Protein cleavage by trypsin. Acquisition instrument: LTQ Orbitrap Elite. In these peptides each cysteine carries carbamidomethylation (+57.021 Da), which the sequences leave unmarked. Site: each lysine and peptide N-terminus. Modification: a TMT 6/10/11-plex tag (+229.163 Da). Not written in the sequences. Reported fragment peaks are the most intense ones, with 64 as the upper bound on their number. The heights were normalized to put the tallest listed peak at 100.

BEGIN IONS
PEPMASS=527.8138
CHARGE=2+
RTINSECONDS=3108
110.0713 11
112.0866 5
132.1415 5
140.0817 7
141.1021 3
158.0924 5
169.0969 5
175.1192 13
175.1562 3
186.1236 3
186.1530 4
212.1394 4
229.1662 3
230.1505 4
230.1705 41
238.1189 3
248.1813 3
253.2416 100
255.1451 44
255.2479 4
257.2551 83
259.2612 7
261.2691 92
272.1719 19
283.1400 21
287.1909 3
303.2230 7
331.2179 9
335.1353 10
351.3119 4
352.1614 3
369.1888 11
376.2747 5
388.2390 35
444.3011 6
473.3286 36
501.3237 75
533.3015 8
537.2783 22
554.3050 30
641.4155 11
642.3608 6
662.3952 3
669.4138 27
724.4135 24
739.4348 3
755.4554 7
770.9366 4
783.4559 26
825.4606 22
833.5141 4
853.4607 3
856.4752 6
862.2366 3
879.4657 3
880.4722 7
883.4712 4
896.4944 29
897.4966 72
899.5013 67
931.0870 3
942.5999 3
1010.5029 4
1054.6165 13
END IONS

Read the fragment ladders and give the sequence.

A precursor at m/z 527.8138 with charge 2+ means a neutral mass of 1053.613 Da.

Starting from water plus a proton (19.018), the y series reads from the C-terminus:
y1 175.1192: +156.1014 = R
y2 272.1719: +97.0527 = P
y ion 554.3050: +282.1331 = a gap, left open
y ion 724.4135: +170.1085 = a gap that could be A + V, or G + L/I
Subtract the last y ion from the whole peptide (MH+): 330.21 = T with the terminal +229.16

b-ion ladder, read starting at the N-terminus, from a single proton (1.007):
b1 331.2179: +330.2106 = T with the terminal +229.16
b2 388.2390: +57.0211 = G
b3 501.3237: +113.0847 = L/I
b5 669.4138: +168.0901 = a gap that could be A + P
b6 783.4559: +114.0421 = N
From the end of the b ladder to the whole peptide (MH+, less water): 253.15 = a gap that could be P + R

From these steps alone: TGL<168.0901>NPR. L is written for L/I.

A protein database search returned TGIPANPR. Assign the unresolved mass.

168.0901 Da is PA, whose residues add up to 168.090.
Its calculated mass is 1053.613 Da, and the precursor gives 1053.613.

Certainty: 0.99
Explained peaks: R-NH3 immonium = 112.09; y1-NH3 = 158.09; y1 = 175.12; tag ion = 230.17; y2-NH3 = 255.15; y2 = 272.17; int PAN = 283.14; a1 = 303.22; b1 = 331.22; y3-NH3 = 369.19; b2 = 388.24; a3 = 473.33; b3 = 501.32; y5-NH3 = 537.28; y5 = 554.31; a5 = 641.42; b5 = 669.41; y7 = 724.41; b6 = 783.46; precursor = 1054.62